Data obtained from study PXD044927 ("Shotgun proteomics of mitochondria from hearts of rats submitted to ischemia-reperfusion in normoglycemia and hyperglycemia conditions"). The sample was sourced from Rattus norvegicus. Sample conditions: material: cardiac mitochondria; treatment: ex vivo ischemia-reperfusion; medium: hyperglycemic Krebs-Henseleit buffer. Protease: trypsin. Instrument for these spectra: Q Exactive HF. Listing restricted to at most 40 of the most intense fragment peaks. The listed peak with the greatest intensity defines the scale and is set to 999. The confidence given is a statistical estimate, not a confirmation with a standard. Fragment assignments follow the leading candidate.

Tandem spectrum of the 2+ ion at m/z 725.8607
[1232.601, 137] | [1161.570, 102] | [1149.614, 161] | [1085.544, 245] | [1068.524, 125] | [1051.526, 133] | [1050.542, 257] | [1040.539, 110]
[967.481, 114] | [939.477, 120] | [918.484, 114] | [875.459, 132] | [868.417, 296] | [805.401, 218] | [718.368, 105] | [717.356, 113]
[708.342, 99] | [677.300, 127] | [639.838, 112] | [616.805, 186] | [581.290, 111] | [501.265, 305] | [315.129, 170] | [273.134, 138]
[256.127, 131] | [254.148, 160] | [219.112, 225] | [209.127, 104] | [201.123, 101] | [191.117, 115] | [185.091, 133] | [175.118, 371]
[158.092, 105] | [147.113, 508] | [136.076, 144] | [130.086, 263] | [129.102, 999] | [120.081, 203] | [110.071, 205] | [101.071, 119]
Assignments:
175.118: y1
677.300: y5
805.401: y6
918.484: y7
1161.570: y10
581.290: y10^2
1232.601: y11
616.805: y11^2
219.112: b2
158.092: y1-NH3
191.117: a2
717.356: p-NH3^2
315.129: internal-AGAD
101.071: imm Q
120.081: imm F
Peptide candidates: {"FAAGADIKEMQNR": "99%"}
PTMs: none
Calculated monoisotopic mass: 1449.7034 Da
Share of listed intensity explained: 32%
Cleavages seen: 6 of 12
From protein: Enoyl-CoA hydratase, mitochondrial (Echs1, P14604)
Location: 94-106
Species: Rattus norvegicus
Observed mass: 1449.707 Da
Order taken from the database: F1-A2, G4-D6, E9-N12